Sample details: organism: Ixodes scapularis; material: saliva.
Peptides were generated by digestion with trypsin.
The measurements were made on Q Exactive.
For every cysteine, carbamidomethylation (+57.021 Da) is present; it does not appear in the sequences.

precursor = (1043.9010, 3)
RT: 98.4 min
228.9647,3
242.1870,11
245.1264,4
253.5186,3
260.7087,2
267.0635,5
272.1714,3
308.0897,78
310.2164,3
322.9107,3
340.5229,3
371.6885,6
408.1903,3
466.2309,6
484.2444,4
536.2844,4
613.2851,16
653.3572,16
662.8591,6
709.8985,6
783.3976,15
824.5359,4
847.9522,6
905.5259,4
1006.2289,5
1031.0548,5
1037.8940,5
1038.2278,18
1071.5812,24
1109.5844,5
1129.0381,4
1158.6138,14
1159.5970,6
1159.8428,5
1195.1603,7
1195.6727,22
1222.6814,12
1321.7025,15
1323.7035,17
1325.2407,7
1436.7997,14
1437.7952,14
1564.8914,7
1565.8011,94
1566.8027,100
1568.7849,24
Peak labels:
ion	m/z
y10	1071.58
y10++	536.28
y11	1158.61
y14	1565.80
y14++	783.40
y22++	1195.16
b5	484.24
b6	613.29
b11	1109.58
b12	1222.68
b13	1323.70
b14	1436.80
b15	1564.89
b5-H2O	466.23
b13-H2O++	653.36
b14-H2O++	709.90
p-H2O+++	1037.89
p-NH3+++	1038.23
internal-LK	242.19
internal-PF	245.13
internal-PFY	408.19
b14 isotope	1437.80
y14 isotope	1566.80
Rank 1: N[+0.9840]GPTLEKPSALLTLKPFYSPSGNSLLIDR
Chance of being right: 0.85
Other candidates: none
Calculated mass: 3128.6758 Da; Intensity explained: 65%; Bonds covered: 10 of 28; Precursor neutral mass: 3128.681 Da; Order not fixed by the main ion series: N1-L5, P8-L11, P16-Y18, P20-R29